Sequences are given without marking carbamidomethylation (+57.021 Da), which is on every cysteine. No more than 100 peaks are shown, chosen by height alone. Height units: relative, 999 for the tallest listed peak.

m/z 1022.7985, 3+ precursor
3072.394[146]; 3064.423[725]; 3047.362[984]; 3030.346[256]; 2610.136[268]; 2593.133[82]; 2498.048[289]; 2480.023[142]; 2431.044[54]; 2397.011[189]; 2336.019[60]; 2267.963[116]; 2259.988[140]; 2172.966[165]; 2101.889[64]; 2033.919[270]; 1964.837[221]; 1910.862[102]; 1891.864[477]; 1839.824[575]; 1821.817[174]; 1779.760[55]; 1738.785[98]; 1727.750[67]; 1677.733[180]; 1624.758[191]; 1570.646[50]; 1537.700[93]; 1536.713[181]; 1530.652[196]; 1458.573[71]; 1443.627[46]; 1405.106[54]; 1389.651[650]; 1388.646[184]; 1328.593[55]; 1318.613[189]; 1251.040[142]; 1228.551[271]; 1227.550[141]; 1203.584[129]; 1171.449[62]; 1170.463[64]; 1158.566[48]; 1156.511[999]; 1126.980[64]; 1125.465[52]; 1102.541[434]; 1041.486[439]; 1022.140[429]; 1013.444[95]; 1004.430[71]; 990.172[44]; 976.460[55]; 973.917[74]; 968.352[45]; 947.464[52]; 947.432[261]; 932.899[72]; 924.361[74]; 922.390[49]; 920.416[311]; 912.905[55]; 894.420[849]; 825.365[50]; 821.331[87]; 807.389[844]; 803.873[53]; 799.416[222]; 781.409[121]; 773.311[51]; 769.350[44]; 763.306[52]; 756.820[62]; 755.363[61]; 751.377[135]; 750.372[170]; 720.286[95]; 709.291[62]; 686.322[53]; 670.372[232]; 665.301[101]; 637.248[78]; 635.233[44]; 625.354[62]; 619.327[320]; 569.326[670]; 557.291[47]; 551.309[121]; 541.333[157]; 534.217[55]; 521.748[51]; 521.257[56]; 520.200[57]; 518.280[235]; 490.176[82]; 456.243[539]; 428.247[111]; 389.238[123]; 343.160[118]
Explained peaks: 389.238 y_3 | 518.280 y_4 | 619.327 y_5 | 750.372 y_6 | 807.389 y_7 | 894.420 y_8 | 1041.486 y_9 | 1156.511 y_10 | 1227.550 y_11 | 1328.593 y_12 | 1443.627 y_13 | 1530.652 y_14 | 1677.733 y_15 | 1964.837 y_18 | 2267.963 y_21 | 2397.011 y_22 | 2498.048 y_23 | 343.160 b_3 | 456.243 b_4 | 569.326 b_5 | 670.372 b_6 | 799.416 b_7 | 1102.541 b_10 | 1203.584 b_11 | 1318.613 b_12 | 1389.651 b_13 | 1536.713 b_14 | 1738.785 b_16 | 1839.824 b_17 | 1910.862 b_18 | 2172.966 b_20 | 2259.988 b_21 | 756.820 y_14-H2O^2+ | 973.917 y_18-H2O^2+ | 2480.023 y_23-H2O | 2593.133 y_24-H2O | 781.409 b_7-H2O | 1821.817 b_17-H2O | 428.247 a_4 | 541.333 a_5 | 751.377 y_6 13C
Leading candidate: LNDILTEM(+15.99)GVTDAFSDTADFSGMTEELK (near certain, 99%)
Mods: oxidation on M8
Formula: C130H204N30O51S2
Calculated mass: 3065.3733 Da
Mass error: +0.1 ppm
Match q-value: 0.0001
Measured neutral mass: 3065.374 Da
Order not shown by the fragments: L1-D3, M8-V10, E26-K28

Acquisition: The sample was digested using trypsin. The instrument used was timsTOF Pro.